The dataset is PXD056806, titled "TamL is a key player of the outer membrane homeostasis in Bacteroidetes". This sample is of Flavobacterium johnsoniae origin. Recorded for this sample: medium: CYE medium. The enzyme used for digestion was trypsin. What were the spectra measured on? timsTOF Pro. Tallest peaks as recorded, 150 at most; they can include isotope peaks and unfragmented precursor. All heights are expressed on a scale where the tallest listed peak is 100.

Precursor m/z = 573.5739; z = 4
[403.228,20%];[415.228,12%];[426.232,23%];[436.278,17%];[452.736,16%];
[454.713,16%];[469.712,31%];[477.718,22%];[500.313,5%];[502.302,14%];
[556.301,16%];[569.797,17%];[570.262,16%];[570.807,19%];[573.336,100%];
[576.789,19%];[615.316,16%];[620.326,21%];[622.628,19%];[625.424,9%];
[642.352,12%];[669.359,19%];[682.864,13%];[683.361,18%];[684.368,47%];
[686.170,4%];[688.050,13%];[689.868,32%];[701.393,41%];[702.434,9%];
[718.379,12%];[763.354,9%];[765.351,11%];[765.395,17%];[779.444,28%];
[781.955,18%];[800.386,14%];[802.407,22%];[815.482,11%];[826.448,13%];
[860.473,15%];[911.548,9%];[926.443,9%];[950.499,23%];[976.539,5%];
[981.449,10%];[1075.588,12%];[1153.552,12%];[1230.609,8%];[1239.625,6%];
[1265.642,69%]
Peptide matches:
1. VIESVEDRTHVVIIQAVLDR	90%
Elemental formula: C100H171N29O32
Backbone bonds with an ion: 5 of 19
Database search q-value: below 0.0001
Neutral mass: 2290.266 Da
Order taken from the database: V1-V11, Q15-A16, L18-R20
Peak identities: 403.23 (y3), 502.30 (y4), 556.30 (y5-NH3), 682.86 (b12++), 683.36 (b12++ M+1), 684.37 (y6-NH3), 701.39 (y6), 1265.64 (b11)